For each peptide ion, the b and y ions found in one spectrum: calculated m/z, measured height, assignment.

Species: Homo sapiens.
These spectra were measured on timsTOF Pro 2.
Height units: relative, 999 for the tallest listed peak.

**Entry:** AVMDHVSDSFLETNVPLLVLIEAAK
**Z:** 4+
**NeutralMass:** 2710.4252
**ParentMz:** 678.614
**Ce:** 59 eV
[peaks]
mass=418.230, height=945 <y4>
mass=531.314, height=999 <y5>
mass=554.239, height=702 <b5>
mass=644.398, height=594 <y6>
mass=653.308, height=486 <b6>
mass=716.824, height=985 <b13 2+>
mass=743.466, height=716 <y7>
mass=942.399, height=419 <b9>
mass=969.634, height=338 <y9>
mass=1066.687, height=526 <y10>
mass=1089.467, height=648 <b10>
mass=1202.551, height=391 <b11>
mass=1331.594, height=283 <b12>

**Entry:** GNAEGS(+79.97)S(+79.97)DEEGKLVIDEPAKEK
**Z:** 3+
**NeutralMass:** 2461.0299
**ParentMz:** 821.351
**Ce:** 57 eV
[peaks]
mass=172.072, height=431 <b2>
mass=243.109, height=286 <b3>
mass=276.155, height=365 <y2>
mass=286.674, height=328 <y5 2+>
mass=372.151, height=257 <b4>
mass=404.250, height=804 <y3>
mass=408.709, height=386 <y7 2+>
mass=465.251, height=162 <y8 2+>
mass=475.287, height=390 <y4>
mass=514.785, height=390 <y9 2+>
mass=571.327, height=340 <y10 2+>
mass=572.340, height=999 <y5>
mass=596.171, height=104 <b6>
mass=635.374, height=323 <y11 2+>
mass=661.203, height=294 <b12 2+>
mass=663.885, height=381 <y12 2+>
mass=701.383, height=783 <y6>
mass=717.745, height=191 <b13 2+>
mass=728.406, height=228 <y13 2+>
mass=767.279, height=228 <b14 2+>
mass=792.928, height=170 <y14 2+>
mass=816.410, height=672 <y7>
mass=850.441, height=357 <y15 2+>
mass=878.196, height=203 <b8>
mass=881.334, height=299 <b16 2+>
mass=929.494, height=634 <y8>
mass=933.940, height=721 <y16 2+>
mass=945.856, height=170 <b17 2+>
mass=1007.239, height=153 <b9>
mass=1017.439, height=348 <y17 2+>
mass=1028.562, height=684 <y9>
mass=1045.950, height=191 <y18 2+>
mass=1110.471, height=261 <y19 2+>
mass=1136.282, height=195 <b10>
mass=1141.646, height=207 <y10>
mass=1145.990, height=373 <y20 2+>
mass=1158.469, height=104 <b21 2+>
mass=1193.303, height=270 <b11>
mass=1269.741, height=158 <y11>
mass=1321.398, height=228 <b12>
mass=1326.763, height=261 <y12>
mass=1434.482, height=37 <b13>
mass=1455.805, height=46 <y13>
mass=1533.551, height=91 <b14>
mass=1699.875, height=162 <y15>

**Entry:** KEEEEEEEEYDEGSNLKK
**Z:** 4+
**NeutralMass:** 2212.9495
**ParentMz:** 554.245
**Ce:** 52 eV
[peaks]
mass=258.145, height=562 <b2>
mass=275.208, height=824 <y2>
mass=387.187, height=312 <b3>
mass=388.292, height=624 <y3>
mass=502.335, height=712 <y4>
mass=516.230, height=674 <b4>
mass=581.225, height=524 <b9 2+>
mass=589.367, height=537 <y5>
mass=645.273, height=649 <b5>
mass=646.388, height=562 <y6>
mass=774.315, height=712 <b6>
mass=775.431, height=674 <y7>
mass=890.458, height=899 <y8>
mass=903.358, height=762 <b7>
mass=1053.521, height=999 <y9>
mass=1182.564, height=112 <y10>
mass=1311.606, height=150 <y11>

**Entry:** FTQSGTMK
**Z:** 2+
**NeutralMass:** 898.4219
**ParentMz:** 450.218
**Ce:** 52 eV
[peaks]
mass=278.153, height=999 <y2>
mass=379.201, height=599 <y3>
mass=436.222, height=241 <y4>
mass=521.235, height=62 <b5>
mass=523.254, height=496 <y5>
mass=651.313, height=262 <y6>
mass=752.361, height=606 <y7>

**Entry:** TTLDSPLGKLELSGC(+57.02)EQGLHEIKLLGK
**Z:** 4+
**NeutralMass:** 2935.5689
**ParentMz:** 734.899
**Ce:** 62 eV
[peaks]
mass=203.103, height=400 <b2>
mass=204.134, height=421 <y2>
mass=316.187, height=427 <b3>
mass=317.218, height=788 <y3>
mass=430.302, height=659 <y4>
mass=431.214, height=346 <b4>
mass=457.253, height=335 <b9 2+>
mass=469.295, height=999 <y8 2+>
mass=518.246, height=292 <b5>
mass=525.837, height=281 <y9 2+>
mass=554.348, height=302 <y10 2+>
mass=558.397, height=459 <y5>
mass=578.316, height=410 <b11 2+>
mass=615.298, height=232 <b6>
mass=618.377, height=362 <y11 2+>
mass=671.481, height=583 <y6>
mass=678.374, height=54 <b13 2+>
mass=682.898, height=367 <y12 2+>
mass=728.383, height=432 <b7>
mass=785.404, height=313 <b8>
mass=791.424, height=513 <y14 2+>
mass=800.524, height=594 <y7>
mass=834.941, height=475 <y15 2+>
mass=891.483, height=626 <y16 2+>
mass=913.499, height=119 <b9>
mass=937.583, height=756 <y8>
mass=956.004, height=238 <y17 2+>
mass=1012.546, height=367 <y18 2+>
mass=1026.583, height=227 <b10>
mass=1050.667, height=205 <y9>
mass=1076.593, height=416 <y19 2+>
mass=1105.104, height=330 <y20 2+>
mass=1107.688, height=297 <y10>
mass=1133.555, height=54 <b21 2+>
mass=1155.626, height=130 <b11>
mass=1210.172, height=211 <y22 2+>
mass=1235.747, height=167 <y11>
mass=1268.710, height=119 <b12>
mass=1364.790, height=124 <y12>
mass=1524.820, height=254 <y13>
mass=1581.842, height=124 <y14>
mass=1668.874, height=49 <y15>
mass=1781.958, height=65 <y16>

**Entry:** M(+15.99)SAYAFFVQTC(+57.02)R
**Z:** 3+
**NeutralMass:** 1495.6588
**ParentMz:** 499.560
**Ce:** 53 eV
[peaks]
mass=175.119, height=623 <y1>
mass=306.112, height=383 <b3>
mass=335.150, height=397 <y2>
mass=436.197, height=595 <y3>
mass=469.175, height=404 <b4>
mass=564.256, height=999 <y4>
mass=663.324, height=453 <y5>
mass=810.393, height=319 <y6>
mass=957.461, height=64 <y7>
mass=1028.498, height=496 <y8>
mass=1191.562, height=468 <y9>

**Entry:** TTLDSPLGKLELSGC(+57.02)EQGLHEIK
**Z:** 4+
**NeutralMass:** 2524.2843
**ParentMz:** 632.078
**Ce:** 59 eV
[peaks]
mass=203.103, height=362 <b2>
mass=260.197, height=203 <y2>
mass=263.653, height=239 <y4 2+>
mass=316.187, height=199 <b3>
mass=389.239, height=308 <y3>
mass=412.735, height=159 <y7 2+>
mass=431.214, height=181 <b4>
mass=518.246, height=170 <b5>
mass=526.298, height=999 <y4>
mass=557.271, height=311 <y9 2+>
mass=629.298, height=275 <y11 2+>
mass=639.382, height=293 <y5>
mass=678.374, height=322 <b13 2+>
mass=696.404, height=445 <y6>
mass=706.885, height=33 <b14 2+>
mass=728.383, height=282 <b7>
mass=785.404, height=101 <b8>
mass=824.462, height=456 <y7>
mass=899.462, height=250 <y16 2+>
mass=915.451, height=76 <b17 2+>
mass=953.505, height=156 <y8>
mass=956.004, height=253 <y17 2+>
mass=1004.530, height=159 <y18 2+>
mass=1105.560, height=170 <y20 2+>
mass=1113.536, height=105 <y9>
mass=1155.626, height=33 <b11>
mass=1170.557, height=322 <y10>
mass=1257.589, height=333 <y11>
mass=1370.673, height=203 <y12>
mass=1499.716, height=159 <y13>
mass=1612.800, height=185 <y14>
mass=1740.895, height=134 <y15>
mass=1797.916, height=98 <y16>
mass=1911.000, height=33 <y17>

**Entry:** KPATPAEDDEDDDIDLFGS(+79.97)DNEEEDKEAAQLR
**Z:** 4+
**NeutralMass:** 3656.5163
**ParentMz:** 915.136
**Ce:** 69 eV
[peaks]
mass=175.119, height=153 <y1>
mass=226.155, height=201 <b2>
mass=288.203, height=307 <y2>
mass=297.192, height=393 <b3>
mass=348.190, height=36 <b7 2+>
mass=398.240, height=619 <b4>
mass=405.703, height=96 <b8 2+>
mass=408.240, height=102 <y7 2+>
mass=416.262, height=330 <y3>
mass=463.217, height=190 <b9 2+>
mass=465.754, height=109 <y8 2+>
mass=487.299, height=723 <y4>
mass=495.293, height=186 <b5>
mass=527.738, height=236 <b10 2+>
mass=530.275, height=163 <y9 2+>
mass=558.336, height=999 <y5>
mass=566.330, height=403 <b6>
mass=585.251, height=157 <b11 2+>
mass=594.796, height=125 <y10 2+>
mass=642.765, height=111 <b12 2+>
mass=659.318, height=136 <y11 2+>
mass=687.378, height=909 <y6>
mass=695.372, height=397 <b7>
mass=700.278, height=873 <b13 2+>
mass=716.339, height=418 <y12 2+>
mass=756.820, height=107 <b14 2+>
mass=773.853, height=111 <y13 2+>
mass=810.399, height=324 <b8>
mass=814.334, height=508 <b15 2+>
mass=815.473, height=811 <y7>
mass=857.352, height=169 <y14 2+>
mass=870.876, height=215 <b16 2+>
mass=885.863, height=303 <y15 2+>
mass=925.426, height=443 <b9>
mass=930.500, height=452 <y8>
mass=959.397, height=652 <y16 2+>
mass=972.921, height=111 <b18 2+>
mass=1015.939, height=311 <y17 2+>
mass=1054.469, height=293 <b10>
mass=1059.543, height=274 <y9>
mass=1073.452, height=441 <y18 2+>
mass=1129.994, height=94 <y19 2+>
mass=1169.496, height=111 <b11>
mass=1187.508, height=119 <y20 2+>
mass=1188.585, height=288 <y10>
mass=1245.021, height=86 <y21 2+>
mass=1284.523, height=173 <b12>
mass=1317.628, height=61 <y11>
mass=1364.519, height=38 <b24 2+>
mass=1399.550, height=506 <b13>
mass=1424.569, height=104 <y24 2+>
mass=1431.671, height=90 <y12>
mass=1512.634, height=79 <b14>
mass=1546.604, height=109 <y26 2+>
mass=1546.698, height=17 <y13>
mass=1621.638, height=67 <b29 2+>
mass=1627.661, height=136 <b15>
mass=1630.649, height=82 <y28 2+>
mass=1740.745, height=69 <b16>
mass=1770.718, height=92 <y15>

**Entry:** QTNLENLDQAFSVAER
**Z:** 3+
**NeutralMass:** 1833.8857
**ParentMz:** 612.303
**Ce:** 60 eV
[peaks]
mass=175.119, height=177 <y1>
mass=230.114, height=513 <b2>
mass=344.156, height=263 <b3>
mass=375.199, height=184 <y3>
mass=457.241, height=325 <b4>
mass=474.267, height=440 <y4>
mass=561.299, height=999 <y5>
mass=568.291, height=102 <y10 2+>
mass=586.283, height=263 <b5>
mass=700.326, height=559 <b6>
mass=708.367, height=536 <y6>
mass=779.405, height=105 <y7>
mass=813.410, height=312 <b7>
mass=907.463, height=33 <y8>
mass=928.437, height=138 <b8>
mass=1022.490, height=82 <y9>
mass=1056.496, height=115 <b9>
mass=1135.574, height=187 <y10>
mass=1249.617, height=148 <y11>